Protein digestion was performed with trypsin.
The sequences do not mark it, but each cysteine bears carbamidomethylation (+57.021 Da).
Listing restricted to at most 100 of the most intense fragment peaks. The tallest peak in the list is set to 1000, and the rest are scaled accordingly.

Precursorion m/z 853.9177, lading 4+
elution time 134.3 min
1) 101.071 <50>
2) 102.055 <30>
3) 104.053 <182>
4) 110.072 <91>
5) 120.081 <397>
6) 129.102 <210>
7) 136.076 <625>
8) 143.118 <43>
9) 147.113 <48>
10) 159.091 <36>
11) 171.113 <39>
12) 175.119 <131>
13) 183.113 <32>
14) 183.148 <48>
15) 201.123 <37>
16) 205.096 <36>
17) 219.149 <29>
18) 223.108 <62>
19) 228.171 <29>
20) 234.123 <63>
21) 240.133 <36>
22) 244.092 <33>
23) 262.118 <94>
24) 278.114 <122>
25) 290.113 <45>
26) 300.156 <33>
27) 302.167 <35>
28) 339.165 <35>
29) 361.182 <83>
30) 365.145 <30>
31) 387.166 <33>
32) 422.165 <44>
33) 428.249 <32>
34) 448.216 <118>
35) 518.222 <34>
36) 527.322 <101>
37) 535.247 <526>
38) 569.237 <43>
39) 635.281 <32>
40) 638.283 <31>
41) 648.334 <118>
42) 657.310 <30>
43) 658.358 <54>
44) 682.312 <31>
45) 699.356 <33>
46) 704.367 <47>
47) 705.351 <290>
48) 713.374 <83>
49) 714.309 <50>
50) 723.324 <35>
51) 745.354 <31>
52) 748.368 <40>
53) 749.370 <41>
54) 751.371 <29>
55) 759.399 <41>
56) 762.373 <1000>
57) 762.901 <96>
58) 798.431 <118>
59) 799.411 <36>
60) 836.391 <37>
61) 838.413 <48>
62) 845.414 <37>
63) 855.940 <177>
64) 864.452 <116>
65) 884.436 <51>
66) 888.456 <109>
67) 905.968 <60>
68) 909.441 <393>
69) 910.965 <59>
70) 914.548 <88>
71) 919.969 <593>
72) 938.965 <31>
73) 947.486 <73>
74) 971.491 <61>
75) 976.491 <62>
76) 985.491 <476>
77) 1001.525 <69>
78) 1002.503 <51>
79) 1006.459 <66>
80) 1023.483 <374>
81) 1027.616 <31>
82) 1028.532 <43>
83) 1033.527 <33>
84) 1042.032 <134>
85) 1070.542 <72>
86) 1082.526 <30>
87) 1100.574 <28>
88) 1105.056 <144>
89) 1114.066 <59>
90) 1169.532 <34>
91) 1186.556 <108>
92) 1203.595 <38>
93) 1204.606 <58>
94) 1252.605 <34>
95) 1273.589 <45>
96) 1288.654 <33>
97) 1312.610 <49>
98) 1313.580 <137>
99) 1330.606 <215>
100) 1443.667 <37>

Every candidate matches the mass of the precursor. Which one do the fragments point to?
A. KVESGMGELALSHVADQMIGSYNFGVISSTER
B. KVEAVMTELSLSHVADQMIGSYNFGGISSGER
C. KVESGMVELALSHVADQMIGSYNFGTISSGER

Option B. In terms of matched b and y ions, the counts are 3 for A, 31 for B and 8 for C.

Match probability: 99%
Peak assignments:
101.071 → Q immonium
102.055 → E immonium
104.053 → M immonium
110.072 → H immonium
120.081 → F immonium
136.076 → Y immonium
143.118 → AV-CO internal
171.113 → AV internal
175.119 → y1
183.113 → LS-H2O internal
201.123 → LS internal
205.096 → FG internal
228.171 → b2
234.123 → NF-CO internal
244.092 → DQ internal
262.118 → NF internal
278.114 → YN internal
300.156 → VEA internal
361.182 → y3
365.145 → SYN internal
422.165 → GSYN internal
428.249 → b4
448.216 → y4
518.222 → y5-NH3
527.322 → b5
535.247 → y5
648.334 → y6
658.358 → b6
704.367 → b13-H2O^2+
705.351 → y7
713.374 → b13^2+
745.354 → y8-NH3
759.399 → b7
762.373 → y8
762.901 → b14^2+
798.431 → b15^2+
855.940 → b16^2+
884.436 → b24^3+
888.456 → b8
909.441 → y9
910.965 → b17-H2O^2+
919.969 → b17^2+
976.491 → b18-H2O^2+
985.491 → b18^2+
1001.525 → b9
1006.459 → y10-NH3
1023.483 → y10
1033.527 → b19-NH3^2+
1042.032 → b19^2+
1070.542 → b20^2+
1105.056 → b21-H2O^2+
1114.066 → b21^2+
1169.532 → y11-NH3
1186.556 → y11
1252.605 → b23^2+
1273.589 → y12
1312.610 → y13-H2O
1313.580 → y13-NH3
1330.606 → y13
1443.667 → y14